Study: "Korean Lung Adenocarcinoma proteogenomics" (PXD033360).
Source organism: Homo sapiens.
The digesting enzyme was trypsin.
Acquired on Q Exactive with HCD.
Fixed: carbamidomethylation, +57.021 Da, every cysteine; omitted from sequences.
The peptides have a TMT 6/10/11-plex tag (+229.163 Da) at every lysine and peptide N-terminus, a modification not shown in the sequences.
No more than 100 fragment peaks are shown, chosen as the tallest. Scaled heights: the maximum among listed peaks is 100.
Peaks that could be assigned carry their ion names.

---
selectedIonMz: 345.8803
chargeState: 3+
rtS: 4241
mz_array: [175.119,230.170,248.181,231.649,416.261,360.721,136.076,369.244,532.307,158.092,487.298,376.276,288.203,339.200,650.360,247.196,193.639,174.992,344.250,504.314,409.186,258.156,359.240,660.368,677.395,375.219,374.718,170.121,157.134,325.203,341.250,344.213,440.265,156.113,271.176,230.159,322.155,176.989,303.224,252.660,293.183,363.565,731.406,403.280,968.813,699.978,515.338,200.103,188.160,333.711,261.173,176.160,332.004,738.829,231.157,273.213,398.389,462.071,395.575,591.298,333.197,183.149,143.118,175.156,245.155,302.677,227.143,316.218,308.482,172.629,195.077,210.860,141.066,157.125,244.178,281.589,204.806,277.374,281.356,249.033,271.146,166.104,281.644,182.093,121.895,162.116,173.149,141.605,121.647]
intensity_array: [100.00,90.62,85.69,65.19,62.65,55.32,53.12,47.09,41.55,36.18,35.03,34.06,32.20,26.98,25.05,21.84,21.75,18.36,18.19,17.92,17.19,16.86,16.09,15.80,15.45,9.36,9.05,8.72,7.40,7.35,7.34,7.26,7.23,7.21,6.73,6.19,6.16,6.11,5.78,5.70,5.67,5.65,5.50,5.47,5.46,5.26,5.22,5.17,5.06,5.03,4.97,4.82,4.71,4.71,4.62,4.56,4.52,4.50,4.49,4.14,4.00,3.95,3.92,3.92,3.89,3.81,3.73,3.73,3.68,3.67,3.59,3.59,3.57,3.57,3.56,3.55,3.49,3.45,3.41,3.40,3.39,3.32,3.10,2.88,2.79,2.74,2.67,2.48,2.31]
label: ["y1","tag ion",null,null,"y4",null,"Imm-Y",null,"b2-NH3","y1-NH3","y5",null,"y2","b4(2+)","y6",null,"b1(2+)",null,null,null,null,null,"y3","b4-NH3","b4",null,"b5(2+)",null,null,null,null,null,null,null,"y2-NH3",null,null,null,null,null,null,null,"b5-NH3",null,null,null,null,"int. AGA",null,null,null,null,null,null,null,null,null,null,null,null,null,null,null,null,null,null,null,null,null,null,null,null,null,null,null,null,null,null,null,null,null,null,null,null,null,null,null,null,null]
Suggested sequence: RYAGALR [confident, 99%]
Modifications: only the fixed ones | Theoretical neutral mass: 1034.6188 Da | Error: +0.3 ppm | From protein: Ubiquitin carboxyl-terminal hydrolase 14 (USP14, P54578) | Taxon: Homo sapiens | Order taken from the database: none